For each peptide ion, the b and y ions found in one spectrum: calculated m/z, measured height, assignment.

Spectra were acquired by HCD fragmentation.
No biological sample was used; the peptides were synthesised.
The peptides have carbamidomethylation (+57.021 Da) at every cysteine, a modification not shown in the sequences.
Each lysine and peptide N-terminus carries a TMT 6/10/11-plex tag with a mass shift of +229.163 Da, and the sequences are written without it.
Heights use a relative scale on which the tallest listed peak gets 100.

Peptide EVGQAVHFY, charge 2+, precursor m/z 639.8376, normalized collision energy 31
182.081 4 y1
329.150 6 y2
359.213 3 b1
458.281 3 b2
466.208 16 y3
475.766 49 b7^2
515.303 2 b3
549.301 12 b8^2
643.361 17 b4
714.398 59 b5
813.467 100 b6
821.394 1 y7
950.526 6 b7

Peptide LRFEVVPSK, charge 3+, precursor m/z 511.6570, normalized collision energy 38
250.181 15 b2^2
280.684 58 y3^2
323.716 3 b3^2
330.218 2 y4^2
343.254 2 b1
376.276 26 y1
388.237 100 b4^2
437.771 42 b5^2
463.308 37 y2
487.305 37 b6^2
499.355 2 b2
535.832 4 b7^2
560.361 91 y3
579.348 2 b8^2
659.429 7 y4
775.466 8 b4
874.535 11 b5
973.603 9 b6

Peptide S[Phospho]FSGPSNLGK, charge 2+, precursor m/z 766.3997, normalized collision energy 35
376.276 61 y1
397.169 35 b1
422.758 5 y6^2
433.297 100 y2
546.381 38 y3
660.424 24 y4
688.290 7 b4
747.456 11 y5
844.509 38 y6
901.530 37 y7
988.562 26 y8
1135.631 16 y9

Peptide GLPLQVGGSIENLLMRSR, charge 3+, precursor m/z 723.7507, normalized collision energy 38
175.119 27 y1
262.151 14 y2
287.192 23 b1
331.692 5 y5^2
400.276 100 b2
445.255 36 y7^2
497.328 5 b3
549.293 9 y4
566.319 5 y9^2
609.835 5 y10^2
610.413 64 b4
638.346 5 y11^2
662.377 5 y5
666.856 18 y12^2
716.390 9 y13^2
738.471 68 b5
780.420 9 y14^2
836.962 9 y15^2
837.540 14 b6
885.488 64 y16^2
889.504 9 y7
942.030 5 y17^2
998.067 14 b17^2
1018.546 9 y8
1038.615 14 b9
1332.705 9 y12

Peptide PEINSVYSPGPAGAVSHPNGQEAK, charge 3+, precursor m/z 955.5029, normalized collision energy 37
376.276 32 y1
447.313 22 y2
456.266 27 b2
486.769 15 y7^2
555.299 4 y8^2
569.350 12 b3
576.355 14 y3
683.393 16 b4
704.414 7 y4
761.435 18 y5
770.425 30 b5
824.934 5 y15^2
869.493 39 b6
873.460 12 y16^2
875.478 11 y6
946.989 5 b17^2
972.531 100 y7
1032.556 31 b7
1109.590 4 y8
1119.588 41 b8
1196.622 11 y9
1273.663 8 b10

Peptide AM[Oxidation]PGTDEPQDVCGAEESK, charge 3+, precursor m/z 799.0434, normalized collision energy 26
376.276 24 y1
448.243 28 b2
463.308 47 y2
505.245 21 y7^2
554.779 6 y8^2
592.350 42 y3
703.365 10 b5
721.393 42 y4
724.848 26 y11^2
792.430 18 y5
818.392 12 b6
849.452 38 y6
947.434 100 b7
1009.482 44 y7
1172.546 14 b9
1223.578 4 y9
1287.572 8 b10
1386.641 19 b11

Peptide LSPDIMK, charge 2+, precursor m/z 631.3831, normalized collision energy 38
343.254 100 b1
376.276 56 y1
416.744 3 y5^2
430.286 73 b2
460.260 1 y6^2
507.316 37 y2
620.400 58 y3
642.366 59 b4
735.427 7 y4
755.450 11 b5
832.480 44 y5
886.491 7 b6
919.512 35 y6

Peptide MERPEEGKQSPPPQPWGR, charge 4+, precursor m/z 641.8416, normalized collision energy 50
175.119 100 y1
232.140 20 y2
323.681 5 b3^2
361.211 34 b1
370.696 5 y6^2
418.220 10 y3
419.222 5 y7^2
436.729 11 b5^2
472.595 16 b8^3
490.253 39 b2
501.250 9 b6^2
515.273 71 y4
529.761 4 b7^2
544.292 14 b10^3
576.643 4 b11^3
643.331 7 y5
646.354 10 b3
708.389 7 b8^2
740.384 49 y6
772.419 5 b9^2
778.409 11 b16^3
837.437 31 y7
872.450 6 b5
934.489 12 y8
1058.514 9 b7

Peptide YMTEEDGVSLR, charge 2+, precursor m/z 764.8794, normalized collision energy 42
175.119 81 y1
288.203 11 y2
375.235 8 y3
393.234 53 b1
474.303 4 y4
524.274 22 b2
531.325 100 y5
625.322 15 b3
646.352 11 y6
754.364 18 b4
775.394 5 y7
883.407 7 b5
998.434 15 b6
1005.485 4 y9
1055.455 12 b7
1136.525 4 y10
1154.524 2 b8

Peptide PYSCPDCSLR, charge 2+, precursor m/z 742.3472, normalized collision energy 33
175.119 34 y1
288.203 5 y2
327.223 2 b1
375.235 4 y3
490.286 17 b2
535.266 100 y4
577.318 14 b3
650.293 1 y5
737.349 41 b4
747.345 15 y6
907.376 7 y7
949.429 50 b6
994.408 11 y8
1109.459 4 b7
1157.471 6 y9
1196.491 9 b8
1309.575 7 b9

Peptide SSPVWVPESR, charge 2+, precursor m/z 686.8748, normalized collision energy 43
175.119 45 y1
262.151 100 y2
317.202 43 b1
391.194 2 y3
404.234 48 b2
488.246 38 y4
501.287 4 b3
587.315 9 y5
600.355 62 b4
773.394 7 y6
786.435 26 b5
872.462 2 y7
885.503 6 b6
969.515 9 y8
1056.547 4 y9